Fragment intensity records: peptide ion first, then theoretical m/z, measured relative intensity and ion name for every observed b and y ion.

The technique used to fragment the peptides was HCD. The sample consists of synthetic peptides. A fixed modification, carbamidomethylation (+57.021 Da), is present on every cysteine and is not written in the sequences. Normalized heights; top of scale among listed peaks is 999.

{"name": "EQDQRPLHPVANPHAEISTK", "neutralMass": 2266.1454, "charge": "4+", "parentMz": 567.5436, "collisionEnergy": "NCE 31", "Mz": [147.113,248.160,258.108,335.193,373.135,393.211,421.895,434.220,441.738,448.277,467.581,498.759,502.749,534.278,537.626,540.606,551.275,564.285,577.319,583.812,589.660,600.810,607.299,632.338,632.346,636.328,644.994,648.356,657.295,670.689,674.005,693.350,700.868,707.687,713.375,741.876,785.415,867.432,882.468,996.511,1004.491,1067.548,1069.559,1166.616,1263.669], "i": [215,124,48,116,17,63,466,15,251,87,66,44,285,225,30,44,26,43,158,126,38,52,168,999,999,78,47,521,45,264,39,294,52,53,40,65,97,225,259,60,231,139,27,26,19], "assignment": ["y1","y2","b2","y3","b3","y7^2","y12^3","b7^2","y8^2","y4","y13^3","y9^2","b8^2","y10^2","y15^3","b14^3","b9^2","b15^3","y5","y11^2","y16^3","b10^2","b16^3","y12^2","y17^3","b11^2","b17^3","y6","b5","y18^3","b18^3","b12^2","y13^2","b19^3","y19^3","b13^2","y7","b7","y8","y9","b8","y10","y19^2","y11","y12"]}

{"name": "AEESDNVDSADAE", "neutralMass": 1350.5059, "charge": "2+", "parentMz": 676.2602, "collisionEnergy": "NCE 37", "Mz": [148.060,201.087,219.098,330.130,334.124,405.162,417.162,492.194,532.189,607.221,646.231,745.300,860.327], "i": [999,474,476,121,61,20,47,9,67,8,112,94,23], "assignment": ["y1","b2","y2","b3","y3","y4","b4","y5","b5","y6","b6","b7","b8"]}

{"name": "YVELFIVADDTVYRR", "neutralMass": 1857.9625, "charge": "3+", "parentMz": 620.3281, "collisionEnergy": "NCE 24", "Mz": [175.119,263.139,347.703,392.182,405.217,462.730,498.249,505.266,547.783,604.325,652.334,677.859,694.399,734.401,765.418,798.923,809.426,848.457], "i": [3,158,3,73,15,5,22,22,71,121,9,240,18,206,3,999,12,110], "assignment": ["y1","b2","y5^2","b3","y6^2","y7^2","y8^2","b4","y9^2","y10^2","b5","y11^2","y5","y12^2","b6","y13^2","y6","y14^2"]}

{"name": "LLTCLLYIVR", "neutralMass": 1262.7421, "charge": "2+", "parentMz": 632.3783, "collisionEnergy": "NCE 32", "Mz": [175.119,227.175,274.187,328.223,387.271,468.770,488.254,519.294,550.335,601.338,663.419,776.503,936.534,1037.581,1150.665], "i": [102,331,94,73,123,65,85,40,461,41,593,491,456,999,72], "assignment": ["y1","b2","y2","b3","y3","y7^2","b4","y8^2","y4","b5","y5","y6","y7","y8","y9"]}

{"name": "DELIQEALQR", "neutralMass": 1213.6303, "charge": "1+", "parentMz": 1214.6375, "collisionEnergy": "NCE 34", "Mz": [175.119,245.077,303.178,358.161,416.262,471.245,487.299,599.304,616.341,728.346,799.383,912.467,970.568,1099.611], "i": [843,297,154,744,116,316,817,146,85,258,289,83,423,999], "assignment": ["y1","b2","y2","b3","y3","b4","y4","b5","y5","b6","b7","b8","y8","y9"]}

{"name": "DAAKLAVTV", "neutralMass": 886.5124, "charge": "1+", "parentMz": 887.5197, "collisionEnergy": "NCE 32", "Mz": [187.071,219.134,258.108,318.202,386.203,389.239,499.287,502.324,570.325,630.419,669.393,701.456,770.441,772.493], "i": [169,39,208,12,320,4,852,9,999,89,522,27,131,11], "assignment": ["b2","y2","b3","y3","b4","y4","b5","y5","b6","y6","b7","y7","b8","y8"]}

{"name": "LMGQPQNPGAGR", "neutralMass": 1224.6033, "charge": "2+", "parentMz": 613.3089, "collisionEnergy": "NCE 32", "Mz": [175.119,232.140,245.132,286.151,302.153,303.178,350.180,360.199,398.707,430.212,457.252,462.736,527.265,556.767,571.295,655.323,699.353,769.366,796.406,866.419,924.465,981.486,1112.527], "i": [14,29,262,2,59,12,3,18,245,68,235,4,5,9,97,5,39,8,999,1,14,223,16], "assignment": ["y1","y2","b2","y6^2","b3","y3","y7^2","y4","y8^2","b4","y5","y9^2","b5","y11^2","y6","b6","y7","b7","y8","b8","y9","y10","y11"]}

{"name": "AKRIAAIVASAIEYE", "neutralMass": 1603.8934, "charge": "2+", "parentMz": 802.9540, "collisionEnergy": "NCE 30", "Mz": [148.060,200.139,311.124,356.240,362.745,412.279,440.166,447.798,469.325,491.314,526.832,540.362,553.250,583.374,611.399,647.896,711.320,724.483,729.427,823.551,894.588,981.620,1052.657,1165.742,1294.784], "i": [389,15,999,57,35,111,110,202,43,380,897,95,37,330,112,540,16,303,99,387,305,166,686,439,594], "assignment": ["y1","b2","y2","b3","b7^2","b8^2","y3","b9^2","b4","b10^2","b11^2","b5","y4","b12^2","b6","b13^2","y6","b7","b14^2","b8","b9","b10","b11","b12","b13"]}

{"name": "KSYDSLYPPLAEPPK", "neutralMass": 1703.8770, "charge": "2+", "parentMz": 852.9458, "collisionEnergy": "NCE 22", "Mz": [216.134,341.218,379.198,470.261,494.225,581.257,694.341,848.488,857.404,1011.551,1124.635,1211.667,1235.631,1326.694,1364.673,1576.789], "i": [22,658,17,34,198,60,236,999,767,279,59,160,24,21,257,29], "assignment": ["b2","y3","b3","y4","b4","b5","b6","y8","b7","y9","y10","y11","b11","y12","b12","y14"]}

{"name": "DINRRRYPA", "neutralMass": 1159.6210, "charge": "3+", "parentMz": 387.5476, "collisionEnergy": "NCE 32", "Mz": [187.108,406.236,466.762,487.768,506.272], "i": [999,111,187,213,120], "assignment": ["y2","b6^2","y7^2","b7^2","y4"]}

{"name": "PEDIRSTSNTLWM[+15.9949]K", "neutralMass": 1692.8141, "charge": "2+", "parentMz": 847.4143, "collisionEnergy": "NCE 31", "Mz": [147.113,227.103,294.148,342.130,455.214,480.228,500.738,542.261,551.262,593.312,607.804,611.315,676.853,694.359,698.347,700.844,734.367,774.362,798.888,799.394,808.402,886.427,895.434,1000.469,1083.514,1101.517,1214.601,1352.699,1400.680,1547.716], "i": [154,40,673,142,36,457,60,288,367,70,161,95,679,64,22,224,158,162,33,76,26,38,37,131,107,248,999,25,543,56], "assignment": ["y1","b2","y2","b3","b4","y3","b9^2","y9^2","b10^2","y4","b11^2","b5","y11^2","y5","b6","b12^2","y12^2","b13^2","y13^2","b7","y6","b8","y7","b9","y9","b10","b11","y11","b12","b13"]}

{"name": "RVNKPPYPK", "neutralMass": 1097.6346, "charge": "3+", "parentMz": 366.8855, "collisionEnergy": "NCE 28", "Mz": [147.113,244.166,298.187,301.171,370.220,428.245,498.315,504.282,601.334], "i": [448,999,406,500,301,183,735,618,564], "assignment": ["y1","y2","b5^2","y5^2","b3","b7^2","b4","y4","y5"]}

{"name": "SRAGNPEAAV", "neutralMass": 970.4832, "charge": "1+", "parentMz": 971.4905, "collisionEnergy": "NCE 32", "Mz": [244.140,372.199,486.242,486.256,583.295,712.337,783.374,854.411], "i": [134,82,999,999,81,656,154,181], "assignment": ["b2","b4","b5","y5","b6","b7","b8","b9"]}

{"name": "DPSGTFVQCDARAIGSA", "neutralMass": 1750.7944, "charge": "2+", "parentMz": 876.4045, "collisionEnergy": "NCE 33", "Mz": [213.087,300.119,458.188,645.368,760.395,920.425,1048.484,1147.552,1294.621,1452.690], "i": [301,284,337,443,241,260,999,746,485,223], "assignment": ["b2","b3","b5","y7","y8","y9","y10","y11","y12","y14"]}